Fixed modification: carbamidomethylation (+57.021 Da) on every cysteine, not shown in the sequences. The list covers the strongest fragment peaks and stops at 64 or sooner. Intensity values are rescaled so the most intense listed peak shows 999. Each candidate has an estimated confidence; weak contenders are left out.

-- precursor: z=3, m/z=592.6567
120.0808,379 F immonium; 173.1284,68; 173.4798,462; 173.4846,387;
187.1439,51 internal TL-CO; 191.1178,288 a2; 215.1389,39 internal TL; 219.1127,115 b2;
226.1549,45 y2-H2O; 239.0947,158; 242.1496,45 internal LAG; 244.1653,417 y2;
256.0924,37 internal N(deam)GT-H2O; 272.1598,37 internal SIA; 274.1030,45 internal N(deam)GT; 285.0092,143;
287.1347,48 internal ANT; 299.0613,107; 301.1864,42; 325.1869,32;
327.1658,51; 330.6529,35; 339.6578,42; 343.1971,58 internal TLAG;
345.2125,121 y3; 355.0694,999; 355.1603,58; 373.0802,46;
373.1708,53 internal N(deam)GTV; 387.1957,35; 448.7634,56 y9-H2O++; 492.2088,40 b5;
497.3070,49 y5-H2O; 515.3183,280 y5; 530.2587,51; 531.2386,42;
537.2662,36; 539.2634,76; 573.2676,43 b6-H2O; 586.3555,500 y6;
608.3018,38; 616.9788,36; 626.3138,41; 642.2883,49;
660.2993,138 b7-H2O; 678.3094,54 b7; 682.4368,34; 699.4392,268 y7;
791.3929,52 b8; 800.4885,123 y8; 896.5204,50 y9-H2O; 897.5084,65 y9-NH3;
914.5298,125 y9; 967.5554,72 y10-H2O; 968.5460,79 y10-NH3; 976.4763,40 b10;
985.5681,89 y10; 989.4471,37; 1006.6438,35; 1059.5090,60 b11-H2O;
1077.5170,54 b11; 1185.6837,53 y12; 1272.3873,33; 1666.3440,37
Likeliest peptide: FAN(deam)GTVSIANTLAGLTPK - strong
Precursor error: +1.0 ppm; Explained intensity: 56%; Cleavages seen: 12 of 17; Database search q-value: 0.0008; Protein: Phosphoglycerate kinase (CHLRE_11g467770v5, A8JC04); Position in protein: 393-410; Measured neutral mass: 1774.948 Da; Order taken from the database: F1-A2, N3-T5, G14-L15, P17-K18

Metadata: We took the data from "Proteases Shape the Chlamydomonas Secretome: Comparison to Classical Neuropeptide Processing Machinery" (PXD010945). Sample from Chlamydomonas reinhardtii. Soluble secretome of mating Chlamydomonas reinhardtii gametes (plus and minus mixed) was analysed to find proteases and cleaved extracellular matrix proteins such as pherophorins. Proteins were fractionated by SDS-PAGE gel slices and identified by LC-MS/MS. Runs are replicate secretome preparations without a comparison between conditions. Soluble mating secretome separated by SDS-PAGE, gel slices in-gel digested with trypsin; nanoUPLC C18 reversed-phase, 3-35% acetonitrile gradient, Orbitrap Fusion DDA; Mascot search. Conditions of this sample: material: soluble secretome of mating gametes; extract: SDS-PAGE gel slice, tryptic digest. Protease used: trypsin. Tandem mass spectra were obtained on Orbitrap Fusion by means of HCD fragmentation.